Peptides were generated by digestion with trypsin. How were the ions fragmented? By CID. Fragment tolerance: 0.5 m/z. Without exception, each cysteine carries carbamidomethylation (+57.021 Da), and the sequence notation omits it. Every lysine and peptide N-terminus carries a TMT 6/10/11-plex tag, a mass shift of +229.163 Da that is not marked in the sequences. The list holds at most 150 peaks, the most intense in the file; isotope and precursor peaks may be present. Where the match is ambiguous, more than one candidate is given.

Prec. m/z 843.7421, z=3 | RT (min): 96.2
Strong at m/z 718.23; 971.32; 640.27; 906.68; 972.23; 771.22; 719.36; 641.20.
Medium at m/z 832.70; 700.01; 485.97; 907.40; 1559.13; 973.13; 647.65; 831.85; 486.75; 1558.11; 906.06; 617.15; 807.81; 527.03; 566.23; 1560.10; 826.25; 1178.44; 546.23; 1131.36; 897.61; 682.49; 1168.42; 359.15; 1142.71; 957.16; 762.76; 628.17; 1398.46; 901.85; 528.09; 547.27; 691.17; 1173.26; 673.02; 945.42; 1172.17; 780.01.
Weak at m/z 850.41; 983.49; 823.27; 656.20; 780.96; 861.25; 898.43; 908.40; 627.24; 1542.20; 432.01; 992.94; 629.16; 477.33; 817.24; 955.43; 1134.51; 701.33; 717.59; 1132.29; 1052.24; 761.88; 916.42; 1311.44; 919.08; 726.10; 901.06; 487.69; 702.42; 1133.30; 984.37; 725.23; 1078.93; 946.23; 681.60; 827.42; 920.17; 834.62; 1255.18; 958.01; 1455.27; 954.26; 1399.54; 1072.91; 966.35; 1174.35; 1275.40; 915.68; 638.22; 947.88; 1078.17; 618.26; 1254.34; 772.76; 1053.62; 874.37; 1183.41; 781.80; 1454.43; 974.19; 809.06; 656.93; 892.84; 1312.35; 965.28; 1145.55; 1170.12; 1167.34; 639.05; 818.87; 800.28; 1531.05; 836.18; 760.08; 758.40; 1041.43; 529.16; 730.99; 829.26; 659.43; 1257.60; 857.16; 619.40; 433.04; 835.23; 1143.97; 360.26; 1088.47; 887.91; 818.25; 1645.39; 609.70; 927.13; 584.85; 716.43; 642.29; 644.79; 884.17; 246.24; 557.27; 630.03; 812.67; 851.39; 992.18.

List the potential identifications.
EPALPLDSDSGSCPGVTANGEAR
Chance of being right: 0.99
Also possible: none close

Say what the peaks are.
ion	m/z
b1+	359.15
b1+ iso1	360.26
y4+	432.01
y5+	546.23
y11++	566.23
y12++	609.70
y6+	617.15
y6+ iso1	618.26
y13++	638.22
b4+	640.27
b4+ iso1	641.20
b11++	656.20
b12++	700.01
y7+	718.23
y7+ iso1	719.36
b13++	780.01
y8-NH3+	800.28
y8+	817.24
y8+ iso1	818.25
b6+	850.41
b6+ iso1	851.39
y9+	874.37
b16++	906.68
y19++	945.42
b17++	957.16
y10+	971.32
y10+ iso1	972.23
b18-H2O++	983.49
y20-H2O++ or b18++	992.94
y11+	1131.36
y11+ iso1	1132.29
b21++	1142.71
b22++	1178.44
y13+	1275.40
b12+	1398.46
b12+ iso1	1399.54

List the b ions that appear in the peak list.
b1, b4, b6, b11, b12, b13, b16, b17, b21 and b22.

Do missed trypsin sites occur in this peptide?
Missed cleavages: none.